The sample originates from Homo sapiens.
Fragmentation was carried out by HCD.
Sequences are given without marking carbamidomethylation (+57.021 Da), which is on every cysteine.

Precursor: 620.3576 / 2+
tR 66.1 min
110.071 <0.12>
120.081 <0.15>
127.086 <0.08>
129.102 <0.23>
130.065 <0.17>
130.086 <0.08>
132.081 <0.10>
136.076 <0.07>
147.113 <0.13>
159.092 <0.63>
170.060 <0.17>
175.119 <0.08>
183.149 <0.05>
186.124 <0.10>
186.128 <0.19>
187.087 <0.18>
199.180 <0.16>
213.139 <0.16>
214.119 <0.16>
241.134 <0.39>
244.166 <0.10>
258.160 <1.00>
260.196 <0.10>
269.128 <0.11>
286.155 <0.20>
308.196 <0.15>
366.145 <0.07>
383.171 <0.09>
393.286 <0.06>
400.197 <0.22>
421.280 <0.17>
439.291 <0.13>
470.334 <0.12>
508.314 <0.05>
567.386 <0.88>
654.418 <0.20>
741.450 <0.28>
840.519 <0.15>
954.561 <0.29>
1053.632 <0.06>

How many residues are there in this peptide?
It contains 11 residues.

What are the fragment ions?
147.11  y1+ +K
260.20  y2+ +L
470.33  y4+ +PL
567.39  y5+ +P
654.42  y6+ +S
741.45  y7+ +S
840.52  y8+ +V
954.56  y9+ +N
1053.63  y10+ +V
286.16  b2+ +WV
400.20  b3+ +N
129.10  y1-H2O+
130.09  y1-NH3+
383.17  b3-NH3+
258.16  a2+
186.12  int(VN-CO)
214.12  int(VN)
308.20  int(PPL)
421.28  int(PPLL)
159.09  imm. W

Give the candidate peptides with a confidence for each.
WVNVSSPPLLK (confidence 99%)

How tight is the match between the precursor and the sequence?
The deviation from the calculated m/z of 620.3584 is -1.3 ppm.